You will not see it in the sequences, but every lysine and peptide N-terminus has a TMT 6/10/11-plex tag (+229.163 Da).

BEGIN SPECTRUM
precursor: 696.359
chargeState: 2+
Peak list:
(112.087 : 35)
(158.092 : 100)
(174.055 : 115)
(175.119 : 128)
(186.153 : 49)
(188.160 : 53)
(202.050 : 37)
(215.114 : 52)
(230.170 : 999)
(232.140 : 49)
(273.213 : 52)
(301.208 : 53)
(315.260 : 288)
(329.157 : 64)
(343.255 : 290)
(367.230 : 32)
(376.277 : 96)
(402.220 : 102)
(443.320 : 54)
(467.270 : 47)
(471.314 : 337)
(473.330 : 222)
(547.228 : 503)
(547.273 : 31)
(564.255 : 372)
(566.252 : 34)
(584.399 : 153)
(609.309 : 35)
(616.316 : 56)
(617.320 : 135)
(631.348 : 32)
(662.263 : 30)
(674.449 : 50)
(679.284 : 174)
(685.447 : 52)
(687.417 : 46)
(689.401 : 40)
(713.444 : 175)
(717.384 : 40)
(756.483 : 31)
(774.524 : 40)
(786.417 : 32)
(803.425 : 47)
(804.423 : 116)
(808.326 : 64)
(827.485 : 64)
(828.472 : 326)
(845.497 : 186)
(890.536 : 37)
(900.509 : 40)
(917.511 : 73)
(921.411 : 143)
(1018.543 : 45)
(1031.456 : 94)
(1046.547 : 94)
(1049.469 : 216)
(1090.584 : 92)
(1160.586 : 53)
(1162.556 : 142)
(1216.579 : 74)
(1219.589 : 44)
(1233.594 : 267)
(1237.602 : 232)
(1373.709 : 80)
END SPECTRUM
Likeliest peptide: IQLEDW[Dioxidation]NGR
Match probability: 0.90
Other candidates: none found
Formula: C57[13C]4H95N16[15N]O20
Intensity explained: 62%
Bonds covered: 8 of 8
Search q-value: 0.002
Protein: Fibrinogen gamma chain (FGG, A0A8P0TNR1)
Residues: 274-282
Order taken from the database: none
Peak identities: {"112.087": "imm(R-NH3)", "158.092": "y1-NH3", "175.119": "y1", "215.114": "y2-NH3", "230.170": "whole tag", "232.140": "y2", "315.260": "a1", "329.157": "y3-NH3", "343.255": "b1", "443.320": "a2", "471.314": "b2", "547.228": "y4-NH3", "564.255": "y4", "584.399": "b3", "662.263": "y5-NH3", "679.284": "y5", "685.447": "a4", "713.444": "b4", "808.326": "y6", "828.472": "b5", "921.411": "y7", "1018.543": "a6", "1031.456": "y8-H2O", "1046.547": "b6", "1049.469": "y8", "1160.586": "b7"}

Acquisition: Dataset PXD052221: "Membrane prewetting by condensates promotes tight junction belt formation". Biological source: Canis lupus familiaris. Time-resolved APEX2 proximity proteomics of ZO-1 in MDCK-II cells after a calcium switch, to follow how tight junction composition changes during belt assembly. Samples are compared with the calcium-depleted state (time zero) using TMT10plex labelling. Sample details: strain: MDCK-II. Protein digestion was performed with trypsin. Measurements were performed with Orbitrap Fusion Lumos as the instrument.